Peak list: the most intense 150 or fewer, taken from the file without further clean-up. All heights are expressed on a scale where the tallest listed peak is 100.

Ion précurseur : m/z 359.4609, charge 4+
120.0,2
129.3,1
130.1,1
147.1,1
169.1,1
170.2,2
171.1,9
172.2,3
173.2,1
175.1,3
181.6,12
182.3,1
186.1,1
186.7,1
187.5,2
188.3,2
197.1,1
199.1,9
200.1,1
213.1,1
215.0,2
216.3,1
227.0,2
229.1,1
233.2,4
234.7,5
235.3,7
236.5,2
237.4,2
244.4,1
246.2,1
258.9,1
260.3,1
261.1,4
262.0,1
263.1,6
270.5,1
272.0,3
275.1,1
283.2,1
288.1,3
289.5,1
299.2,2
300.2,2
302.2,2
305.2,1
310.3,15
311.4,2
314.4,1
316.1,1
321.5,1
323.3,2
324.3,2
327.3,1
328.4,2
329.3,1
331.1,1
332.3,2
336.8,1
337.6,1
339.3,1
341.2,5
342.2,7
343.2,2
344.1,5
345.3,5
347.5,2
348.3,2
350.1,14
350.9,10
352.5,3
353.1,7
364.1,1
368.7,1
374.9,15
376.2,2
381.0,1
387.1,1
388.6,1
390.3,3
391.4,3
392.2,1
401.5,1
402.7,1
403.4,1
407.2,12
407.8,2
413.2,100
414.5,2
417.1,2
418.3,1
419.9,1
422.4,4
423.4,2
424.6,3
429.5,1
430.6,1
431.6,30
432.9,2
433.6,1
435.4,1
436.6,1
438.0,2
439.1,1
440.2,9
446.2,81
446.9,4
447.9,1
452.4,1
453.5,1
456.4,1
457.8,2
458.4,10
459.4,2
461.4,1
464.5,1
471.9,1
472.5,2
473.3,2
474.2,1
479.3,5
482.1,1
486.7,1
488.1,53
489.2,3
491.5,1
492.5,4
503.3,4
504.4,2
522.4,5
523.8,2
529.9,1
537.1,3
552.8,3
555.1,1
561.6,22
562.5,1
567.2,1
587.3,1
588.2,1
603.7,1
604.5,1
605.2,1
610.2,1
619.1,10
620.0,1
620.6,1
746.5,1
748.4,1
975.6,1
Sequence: VVDFLIKEESKK
Reliability: 99%
Other candidates: none close
Elemental formula: C66H111N15O20; Monoisotopic mass: 1433.8130 Da; Mass error: +1.1 ppm; Intensity explained: 55%; Cleavages seen: 7 of 11; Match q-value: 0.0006; Stretches of unproven order: K7-E9, S10-K12
Fragment matches: y3(2+) = 181.6, y6(2+) = 374.9, y7(2+) = 431.6, y8(2+) = 488.1, y9(2+) = 561.6, y10(2+) = 619.1, y10(3+) = 413.2, y11(3+) = 446.2, b2 = 199.1, y3-17 = 345.3, y10-18(3+) = 407.2, a2 = 171.1

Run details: The study covers Bathymodiolus thermophilus and Bathymodiolus azoricus. Sample conditions: material: gill tissue. Proteolysis was carried out with trypsin. MS2 resolution: low (0.5 m/z tolerance).